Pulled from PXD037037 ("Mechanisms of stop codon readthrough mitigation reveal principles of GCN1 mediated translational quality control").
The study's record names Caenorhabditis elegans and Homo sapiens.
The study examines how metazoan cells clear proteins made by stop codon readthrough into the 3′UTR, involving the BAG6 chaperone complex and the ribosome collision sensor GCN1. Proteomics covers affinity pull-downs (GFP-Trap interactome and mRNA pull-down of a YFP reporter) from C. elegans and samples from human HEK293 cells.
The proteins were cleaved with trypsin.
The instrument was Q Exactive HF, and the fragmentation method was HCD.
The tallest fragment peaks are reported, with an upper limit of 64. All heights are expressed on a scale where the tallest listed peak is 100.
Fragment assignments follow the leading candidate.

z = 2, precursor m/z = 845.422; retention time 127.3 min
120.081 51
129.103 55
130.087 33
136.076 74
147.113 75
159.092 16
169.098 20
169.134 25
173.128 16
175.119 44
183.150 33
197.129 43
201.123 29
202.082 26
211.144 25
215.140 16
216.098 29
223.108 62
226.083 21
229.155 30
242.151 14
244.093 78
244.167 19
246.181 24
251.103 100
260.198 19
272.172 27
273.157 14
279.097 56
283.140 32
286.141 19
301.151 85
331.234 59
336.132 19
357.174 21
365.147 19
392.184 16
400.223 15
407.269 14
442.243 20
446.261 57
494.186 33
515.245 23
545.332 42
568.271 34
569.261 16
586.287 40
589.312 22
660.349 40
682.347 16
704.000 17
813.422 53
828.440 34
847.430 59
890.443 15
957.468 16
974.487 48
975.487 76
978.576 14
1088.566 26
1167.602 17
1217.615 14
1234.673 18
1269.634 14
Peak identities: 147.113 y1 +K | 246.181 y2 +V | 279.097 b2 +DY | 392.184 b3 +L | 890.443 b7 | 129.103 y1-18 | 130.087 y1-17 | 229.155 y2-17 | 1167.602 y9-17 | 251.103 a2 | 813.422 precursor-64^2+ | 120.081 imm(F) | 136.076 imm(Y)
Likeliest peptide: DYLNEVRPYFM(ox)VK (highly likely, 90%)
Mods: oxidation on M11; Formula: C78H116N18O22S; Explained intensity: 28%; Backbone bonds with an ion: 5 of 12; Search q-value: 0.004; Precursor neutral mass: 1688.829 Da; Order not shown by the fragments: D1-Y2, N4-R7, P8-M11